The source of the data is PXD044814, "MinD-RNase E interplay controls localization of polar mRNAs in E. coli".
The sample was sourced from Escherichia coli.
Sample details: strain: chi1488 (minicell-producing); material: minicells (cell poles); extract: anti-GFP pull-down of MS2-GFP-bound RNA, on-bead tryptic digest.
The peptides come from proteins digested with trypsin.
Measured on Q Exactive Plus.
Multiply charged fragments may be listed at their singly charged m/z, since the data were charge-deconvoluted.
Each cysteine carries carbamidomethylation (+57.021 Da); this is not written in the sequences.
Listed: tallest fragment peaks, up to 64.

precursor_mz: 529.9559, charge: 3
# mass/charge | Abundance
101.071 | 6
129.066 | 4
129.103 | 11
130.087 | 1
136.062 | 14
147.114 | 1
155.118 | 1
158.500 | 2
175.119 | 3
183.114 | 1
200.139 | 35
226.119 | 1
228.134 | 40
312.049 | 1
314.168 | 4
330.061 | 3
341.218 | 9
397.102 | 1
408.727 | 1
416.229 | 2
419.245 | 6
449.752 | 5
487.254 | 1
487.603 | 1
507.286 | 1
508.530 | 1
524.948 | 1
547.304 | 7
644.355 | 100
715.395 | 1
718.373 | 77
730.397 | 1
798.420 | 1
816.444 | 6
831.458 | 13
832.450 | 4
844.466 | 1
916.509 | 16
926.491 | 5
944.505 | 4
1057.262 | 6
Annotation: 101.071 = a2 | 129.066 = b2 | 175.119 = y1 | 314.168 = y5-NH3++ | 419.245 = y3 | 487.254 = b5 | 547.304 = y4 | 644.355 = y5 | 730.397 = y12++ | 844.466 = y7 | 916.509 = a9 | 926.491 = b9-H2O | 944.505 = b9
Interpretation: GATKEKESLPQMLR
Estimated confidence: high
Chemical formula: C67H118N20O22S | Calculated mass: 1586.8450 Da | Explained intensity: 39% | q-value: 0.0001 | Observed mass: 1586.846 Da | Order not fixed by the main ion series: G1-A2, T3-E5, K6-E7, S8-L9, M12-L13